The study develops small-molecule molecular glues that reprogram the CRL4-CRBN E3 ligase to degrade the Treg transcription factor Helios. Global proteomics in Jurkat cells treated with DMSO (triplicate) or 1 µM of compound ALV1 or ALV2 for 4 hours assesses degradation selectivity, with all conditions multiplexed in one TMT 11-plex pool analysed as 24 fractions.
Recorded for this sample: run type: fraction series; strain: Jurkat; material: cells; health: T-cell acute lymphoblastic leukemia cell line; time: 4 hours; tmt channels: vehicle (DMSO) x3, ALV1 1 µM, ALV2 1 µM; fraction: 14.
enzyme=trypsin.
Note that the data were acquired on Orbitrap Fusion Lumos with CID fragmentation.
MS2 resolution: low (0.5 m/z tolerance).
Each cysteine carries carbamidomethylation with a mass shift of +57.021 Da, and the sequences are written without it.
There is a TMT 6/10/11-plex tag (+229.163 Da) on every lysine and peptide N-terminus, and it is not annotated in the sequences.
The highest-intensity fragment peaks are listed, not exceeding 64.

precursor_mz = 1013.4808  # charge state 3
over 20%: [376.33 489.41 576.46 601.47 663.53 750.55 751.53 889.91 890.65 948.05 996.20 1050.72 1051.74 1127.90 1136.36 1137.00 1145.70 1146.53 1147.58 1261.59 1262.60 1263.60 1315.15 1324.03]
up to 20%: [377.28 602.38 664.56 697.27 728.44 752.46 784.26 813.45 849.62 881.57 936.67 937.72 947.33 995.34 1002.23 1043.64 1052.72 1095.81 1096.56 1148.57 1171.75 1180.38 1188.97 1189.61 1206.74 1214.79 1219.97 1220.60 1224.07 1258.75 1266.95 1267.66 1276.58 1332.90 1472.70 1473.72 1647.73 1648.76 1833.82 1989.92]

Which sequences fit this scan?
DQQPDSDMDPNSSGEGVNSVSSSIK (firm)

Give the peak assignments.
376.33 (y1) | 377.28 (y1 13C) | 489.41 (y2) | 576.46 (y3) | 601.47 (b3) | 602.38 (b3 13C) | 663.53 (y4) | 664.56 (y4 13C) | 697.27 (y12^2) | 750.55 (y5) | 751.53 (y5 13C) | 784.26 (y14^2) | 813.45 (b5) | 849.62 (y6) | 889.91 (y16^2) | 936.67 (y7) | 937.72 (y7 13C) | 947.33 (y17^2) | 995.34 (b17^2) | 1050.72 (y8) | 1051.74 (y8 13C) | 1095.81 (b19^2) | 1146.53 (b8) | 1188.97 (b21^2) | 1206.74 (y10) | 1219.97 (y22^2) | 1261.59 (b9) | 1472.70 (b11) | 1473.72 (b11 13C)